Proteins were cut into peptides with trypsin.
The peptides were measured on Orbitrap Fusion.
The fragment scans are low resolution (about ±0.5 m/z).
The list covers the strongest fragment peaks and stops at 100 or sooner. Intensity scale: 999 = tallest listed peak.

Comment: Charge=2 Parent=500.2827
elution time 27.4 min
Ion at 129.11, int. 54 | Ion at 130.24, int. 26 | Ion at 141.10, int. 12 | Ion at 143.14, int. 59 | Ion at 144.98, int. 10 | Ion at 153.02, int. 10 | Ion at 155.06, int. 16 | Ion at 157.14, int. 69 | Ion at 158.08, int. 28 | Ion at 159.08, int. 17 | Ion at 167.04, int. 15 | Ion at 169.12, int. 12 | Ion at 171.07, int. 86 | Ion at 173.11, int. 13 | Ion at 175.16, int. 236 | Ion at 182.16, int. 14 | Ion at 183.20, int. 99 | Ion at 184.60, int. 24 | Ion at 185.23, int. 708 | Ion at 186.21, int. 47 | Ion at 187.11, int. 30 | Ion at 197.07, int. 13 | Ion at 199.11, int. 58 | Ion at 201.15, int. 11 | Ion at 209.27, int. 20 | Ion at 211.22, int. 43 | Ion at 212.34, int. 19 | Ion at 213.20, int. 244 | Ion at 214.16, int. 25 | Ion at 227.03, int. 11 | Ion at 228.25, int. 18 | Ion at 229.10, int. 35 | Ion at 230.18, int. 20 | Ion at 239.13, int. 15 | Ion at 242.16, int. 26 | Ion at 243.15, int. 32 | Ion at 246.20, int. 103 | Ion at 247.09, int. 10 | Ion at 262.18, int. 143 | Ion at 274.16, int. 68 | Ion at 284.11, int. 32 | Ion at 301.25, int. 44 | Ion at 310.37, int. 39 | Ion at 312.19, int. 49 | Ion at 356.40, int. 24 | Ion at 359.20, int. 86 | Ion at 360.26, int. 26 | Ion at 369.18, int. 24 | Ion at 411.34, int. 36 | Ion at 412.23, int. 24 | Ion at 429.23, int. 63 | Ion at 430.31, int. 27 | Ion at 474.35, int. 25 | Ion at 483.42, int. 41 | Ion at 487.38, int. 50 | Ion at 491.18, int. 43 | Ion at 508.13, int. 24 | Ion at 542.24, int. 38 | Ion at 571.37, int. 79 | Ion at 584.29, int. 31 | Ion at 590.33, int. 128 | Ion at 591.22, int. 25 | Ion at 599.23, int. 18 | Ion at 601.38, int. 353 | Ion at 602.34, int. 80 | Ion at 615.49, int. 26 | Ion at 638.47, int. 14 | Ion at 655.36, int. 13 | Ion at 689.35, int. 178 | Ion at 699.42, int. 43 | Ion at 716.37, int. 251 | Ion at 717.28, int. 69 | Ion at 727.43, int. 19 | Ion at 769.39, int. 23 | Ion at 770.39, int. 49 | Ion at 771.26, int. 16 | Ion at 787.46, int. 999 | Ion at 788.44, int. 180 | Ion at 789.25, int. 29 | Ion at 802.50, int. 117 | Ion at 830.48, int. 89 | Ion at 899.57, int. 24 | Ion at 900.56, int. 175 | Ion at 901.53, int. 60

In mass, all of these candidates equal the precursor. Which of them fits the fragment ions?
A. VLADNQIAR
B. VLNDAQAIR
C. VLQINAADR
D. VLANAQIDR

VLADNQIAR, labeled A.

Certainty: near certain
Ions assigned:
* 157.14 = y1-H2O+
* 175.16 = y1+
* 185.23 = a2+
* 213.20 = b2+
* 246.20 = y2+
* 301.25 = y5++
* 359.20 = y3+
* 360.26 = y3+ iso1
* 487.38 = y4+
* 601.38 = y5+
* 602.34 = y5+ iso1
* 699.42 = y6-NH3+
* 716.37 = y6+
* 717.28 = y6+ iso1
* 769.39 = y7-H2O+
* 770.39 = y7-NH3+
* 771.26 = y7-NH3+ iso1
* 787.46 = y7+
* 788.44 = y7+ iso1
* 900.56 = y8+
* 901.53 = y8+ iso1